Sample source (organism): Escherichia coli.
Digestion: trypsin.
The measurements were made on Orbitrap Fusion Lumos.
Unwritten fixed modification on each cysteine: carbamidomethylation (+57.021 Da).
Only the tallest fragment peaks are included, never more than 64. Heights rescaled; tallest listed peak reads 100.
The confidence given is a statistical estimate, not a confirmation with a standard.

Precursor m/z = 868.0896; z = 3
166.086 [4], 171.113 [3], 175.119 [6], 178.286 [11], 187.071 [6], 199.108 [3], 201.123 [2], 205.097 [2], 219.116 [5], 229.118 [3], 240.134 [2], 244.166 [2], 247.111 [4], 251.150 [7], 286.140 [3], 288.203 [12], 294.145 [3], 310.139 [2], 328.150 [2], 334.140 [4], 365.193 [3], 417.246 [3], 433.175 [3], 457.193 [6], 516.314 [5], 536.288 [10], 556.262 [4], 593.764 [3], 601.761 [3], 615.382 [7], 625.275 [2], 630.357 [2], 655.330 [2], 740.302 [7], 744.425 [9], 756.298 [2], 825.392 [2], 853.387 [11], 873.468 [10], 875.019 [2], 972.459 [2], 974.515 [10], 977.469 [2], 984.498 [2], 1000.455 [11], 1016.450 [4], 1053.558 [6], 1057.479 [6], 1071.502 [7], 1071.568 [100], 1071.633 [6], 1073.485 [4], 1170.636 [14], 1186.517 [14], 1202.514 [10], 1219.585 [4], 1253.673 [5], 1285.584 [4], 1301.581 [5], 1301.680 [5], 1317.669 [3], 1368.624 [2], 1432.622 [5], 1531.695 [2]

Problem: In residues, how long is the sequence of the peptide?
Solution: Length: 22 residues.

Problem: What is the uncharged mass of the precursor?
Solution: The neutral mass is 2601.247 Da, from (m/z − 1.00728) × 3.

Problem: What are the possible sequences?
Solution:
1. LHNMEDLFGEVM[Oxidation]VPTEEVVEIR [99%]

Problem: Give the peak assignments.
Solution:
mz,ion
171.113,int(PT-CO)
175.119,y1
187.071,int(GE)
199.108,int(PT)
201.123,int(DL-CO)
205.097,int(FG)
219.116,int(VM[Oxidation]-CO)
229.118,int(DL)
247.111,int(VM[Oxidation])
251.150,b2
286.140,int(GEV)
288.203,y2
310.139,int(PTE-H2O)
328.150,int(PTE)
334.140,int(FGE)
365.193,b3
417.246,y3
433.175,int(GEVM[Oxidation])
457.193,int(PTEE)
516.314,y4
536.288,y9^2+
556.262,int(PTEEV)
593.764,b10^2+
615.382,y5
625.275,b5
655.330,int(PTEEVV)
740.302,b6
744.425,y6
825.392,a7
853.387,b7
873.468,y7
972.459,a8
974.515,y8
1000.455,b8
1053.558,y9-H2O
1057.479,b9
1071.568,y9
1170.636,y10
1186.517,b10
1253.673,y11-CH4SO
1285.584,b11
1317.669,y11
1368.624,b12-CH4SO
1432.622,b12
1531.695,b13